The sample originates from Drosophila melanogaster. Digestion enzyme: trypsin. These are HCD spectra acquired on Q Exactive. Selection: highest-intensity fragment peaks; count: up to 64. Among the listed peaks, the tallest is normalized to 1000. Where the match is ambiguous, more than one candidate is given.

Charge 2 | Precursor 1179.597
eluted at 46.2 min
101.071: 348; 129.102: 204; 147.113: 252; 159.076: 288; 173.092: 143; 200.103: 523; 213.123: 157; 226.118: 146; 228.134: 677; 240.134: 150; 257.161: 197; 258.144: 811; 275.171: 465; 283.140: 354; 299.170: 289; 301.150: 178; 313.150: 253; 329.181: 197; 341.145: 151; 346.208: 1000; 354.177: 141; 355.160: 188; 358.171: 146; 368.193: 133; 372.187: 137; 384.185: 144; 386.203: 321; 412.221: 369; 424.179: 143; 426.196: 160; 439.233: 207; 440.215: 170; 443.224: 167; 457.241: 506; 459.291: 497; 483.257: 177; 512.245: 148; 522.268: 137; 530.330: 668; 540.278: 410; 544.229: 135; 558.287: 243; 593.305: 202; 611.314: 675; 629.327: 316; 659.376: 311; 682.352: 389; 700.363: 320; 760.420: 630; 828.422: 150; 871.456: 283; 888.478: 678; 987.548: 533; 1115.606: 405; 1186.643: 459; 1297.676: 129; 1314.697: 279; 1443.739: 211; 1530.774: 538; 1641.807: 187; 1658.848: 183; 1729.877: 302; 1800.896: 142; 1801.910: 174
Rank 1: SAVQATAAQSEQAQVQTEALAQK
Probability: 99%
Alternatives: n/a
Formula: C97H164N30O38
Theoretical neutral mass: 2357.1823 Da
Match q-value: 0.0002
Source protein: Aluminum tubes, isoform G (alt, Q960Y8)
Protein positions: 566-588
Organism: Drosophila melanogaster
Specificity: one end was not made by the enzyme
Residues whose order the peaks leave open: S1-A2
Matched peaks:
101.07,immonium Q
129.10,y1-H2O
147.11,y1
159.08,b2
173.09,int AT
200.10,int QA
228.13,int VQ
240.13,b3-H2O
257.16,y2-H2O
258.14,b3
275.17,y2
283.14,int QAT-H2O
299.17,int AVQ
301.15,int QAT
329.18,y3-NH3
346.21,y3
358.17,int AAQS
368.19,b4-H2O
372.19,int QATA
386.20,b4
439.23,b5-H2O
440.22,b5-NH3
457.24,b5
459.29,y4
530.33,y5
540.28,b6-H2O
558.29,b6
611.31,b7-H2O
629.33,b7
659.38,y6
682.35,b8-H2O
700.36,b8
760.42,y7
828.42,b9
871.46,y8-NH3
888.48,y8
987.55,y9
1115.61,y10
1186.64,y11
1297.68,y12-NH3
1314.70,y12
1443.74,y13
1530.77,y14
1641.81,y15-NH3
1658.85,y15
1729.88,y16
1800.90,y17
1801.91,y17 isotope